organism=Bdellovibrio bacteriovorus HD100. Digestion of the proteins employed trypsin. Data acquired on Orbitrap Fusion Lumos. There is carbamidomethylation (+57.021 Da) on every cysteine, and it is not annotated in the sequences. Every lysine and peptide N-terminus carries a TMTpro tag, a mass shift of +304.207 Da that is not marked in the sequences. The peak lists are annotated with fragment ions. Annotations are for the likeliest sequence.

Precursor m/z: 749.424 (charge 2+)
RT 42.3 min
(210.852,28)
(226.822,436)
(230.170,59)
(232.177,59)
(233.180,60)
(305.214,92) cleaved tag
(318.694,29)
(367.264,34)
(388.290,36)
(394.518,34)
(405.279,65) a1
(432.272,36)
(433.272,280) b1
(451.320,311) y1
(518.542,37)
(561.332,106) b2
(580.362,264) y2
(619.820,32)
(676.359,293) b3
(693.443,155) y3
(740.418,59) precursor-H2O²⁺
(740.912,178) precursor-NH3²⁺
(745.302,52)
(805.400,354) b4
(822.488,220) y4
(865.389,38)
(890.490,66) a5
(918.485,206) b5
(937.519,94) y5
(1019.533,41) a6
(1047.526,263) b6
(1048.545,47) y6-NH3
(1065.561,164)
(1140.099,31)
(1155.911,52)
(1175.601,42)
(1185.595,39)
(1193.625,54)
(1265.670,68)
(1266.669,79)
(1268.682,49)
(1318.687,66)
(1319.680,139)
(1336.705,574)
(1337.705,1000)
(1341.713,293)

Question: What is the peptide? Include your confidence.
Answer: QQDEIEK (near certain, 99%)

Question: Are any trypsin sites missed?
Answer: None.

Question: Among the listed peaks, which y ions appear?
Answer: y1, y2, y3, y4 and y5.

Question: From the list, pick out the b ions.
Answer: b1, b2, b3, b4, b5 and b6.